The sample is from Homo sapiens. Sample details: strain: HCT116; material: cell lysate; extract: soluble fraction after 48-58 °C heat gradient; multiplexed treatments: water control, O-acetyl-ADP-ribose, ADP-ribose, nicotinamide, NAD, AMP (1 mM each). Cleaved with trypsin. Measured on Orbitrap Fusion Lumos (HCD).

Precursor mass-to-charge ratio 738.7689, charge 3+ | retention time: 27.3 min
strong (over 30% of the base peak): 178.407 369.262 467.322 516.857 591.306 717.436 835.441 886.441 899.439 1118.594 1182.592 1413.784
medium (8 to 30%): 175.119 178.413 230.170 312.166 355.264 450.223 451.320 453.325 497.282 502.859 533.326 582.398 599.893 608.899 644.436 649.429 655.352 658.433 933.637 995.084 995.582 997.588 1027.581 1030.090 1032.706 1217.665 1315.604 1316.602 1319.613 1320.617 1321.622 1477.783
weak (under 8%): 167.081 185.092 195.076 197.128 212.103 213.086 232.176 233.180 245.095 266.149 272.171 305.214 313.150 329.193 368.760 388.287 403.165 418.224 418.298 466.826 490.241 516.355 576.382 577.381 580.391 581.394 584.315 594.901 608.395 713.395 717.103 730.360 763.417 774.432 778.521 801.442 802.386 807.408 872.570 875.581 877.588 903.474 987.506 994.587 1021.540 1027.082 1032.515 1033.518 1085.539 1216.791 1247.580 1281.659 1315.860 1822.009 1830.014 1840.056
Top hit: [TMTpro]-K[TMTpro]PVVPSVPM[Oxidation]ASPAPGR
Match probability: 0.99
Modifications: a TMTpro tag on the N-terminus, a TMTpro tag on K1 and oxidation on M9; Molecular formula: C87[13C]14H170N22[15N]4O26S; Matched intensity: 52%; Backbone bonds with an ion: 12 of 15; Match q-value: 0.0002; From protein: Death-inducer obliterator 1 (DIDO1, Q9BTC0); Position in protein: 640-655; Taxon: Homo sapiens
Annotation:
175.119	y1
329.193	y3
497.282	y5
584.315	y6
655.352	y7
802.386	y8
899.439	y9
450.223	y9++
1085.539	y11
1182.592	y12
1281.659	y13
1477.783	y15
369.262	b1++
933.637	b3
467.322	b3++
1032.706	b4
516.857	b4++
1216.791	b6
608.899	b6++
1315.860	b7
658.433	b7++
312.166	y3-NH3
835.441	y9-CH4SO
418.224	y9-CH4SO++
1021.540	y11-CH4SO
1118.594	y12-CH4SO
1217.665	y13-CH4SO
1413.784	y15-CH4SO
599.893	b6-H2O++
649.429	b7-H2O++
717.436	precursor-CH4SO+++
266.149	int(PAP)
403.165	int(PM[Oxidation]AS)
305.214	cleaved tag
Likely co-fragmented peptide: [TMTpro]-GNDPLGEWER/2 at m/z 738.87, with y3 490.241, b3 591.306, b5 801.442, y7 886.441, b7 987.506